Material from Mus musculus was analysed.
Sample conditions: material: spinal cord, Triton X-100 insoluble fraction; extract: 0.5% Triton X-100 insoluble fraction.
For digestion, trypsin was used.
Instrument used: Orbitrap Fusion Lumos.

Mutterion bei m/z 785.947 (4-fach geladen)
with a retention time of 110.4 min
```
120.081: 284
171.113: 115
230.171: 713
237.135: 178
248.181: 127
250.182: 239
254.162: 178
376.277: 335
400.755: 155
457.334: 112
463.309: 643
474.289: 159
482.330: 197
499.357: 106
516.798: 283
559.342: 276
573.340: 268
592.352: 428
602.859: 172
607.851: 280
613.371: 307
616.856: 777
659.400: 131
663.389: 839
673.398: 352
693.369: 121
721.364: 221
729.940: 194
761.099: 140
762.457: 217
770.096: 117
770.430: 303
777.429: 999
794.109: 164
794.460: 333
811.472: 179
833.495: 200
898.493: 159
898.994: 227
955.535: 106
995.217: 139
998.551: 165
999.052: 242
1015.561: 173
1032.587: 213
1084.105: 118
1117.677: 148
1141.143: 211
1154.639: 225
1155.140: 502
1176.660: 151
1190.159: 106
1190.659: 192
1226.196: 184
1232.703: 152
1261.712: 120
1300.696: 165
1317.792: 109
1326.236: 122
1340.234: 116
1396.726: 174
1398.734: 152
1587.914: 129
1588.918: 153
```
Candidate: (+229.16)-LRMPTFGLSLLEPRPSGPEAVAESK(+229.16), probability 99%
Modifications: a TMT 6/10/11-plex tag on the N-terminus and a TMT 6/10/11-plex tag on K25 | Molecular formula: C135[13C]8H236N34[15N]2O40S | Backbone bonds with an ion: 14 of 24 | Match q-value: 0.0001 | Protein: Periaxin (Prx, O55103) | Measured neutral mass: 3139.759 Da | Order not fixed by the main ion series: L1-R2, M3-G7, P13-R14, P15-E19
Fragment matches:
- imm F, 120.081
- int GL, 171.113
- whole tag, 230.171
- b2(2+), 250.182
- int PR, 254.162
- y1, 376.277
- y2, 463.309
- b2-17, 482.330
- b2, 499.357
- b7(2+), 516.798
- b8(2+), 573.340
- y3, 592.352
- b9-18(2+), 607.851
- b3-17, 613.371
- b9(2+), 616.856
- y4, 663.389
- b10(2+), 673.398
- b11(2+), 729.940
- y5, 762.457
- b19(3+), 770.096
- b19(3+) 13C, 770.430
- y13(2+), 777.429
- b12(2+), 794.460
- b5-17, 811.472
- y6, 833.495
- y15(2+), 898.493
- y15(2+) 13C, 898.994
- y17(2+), 998.551
- y17(2+) 13C, 999.052
- b7-17, 1015.561
- b7, 1032.587
- b19(2+), 1154.639
- b19(2+) 13C, 1155.140
- b20(2+), 1190.159
- b20(2+) 13C, 1190.659
- b9, 1232.703
- y11, 1300.696
- b12, 1587.914
- b12 13C, 1588.918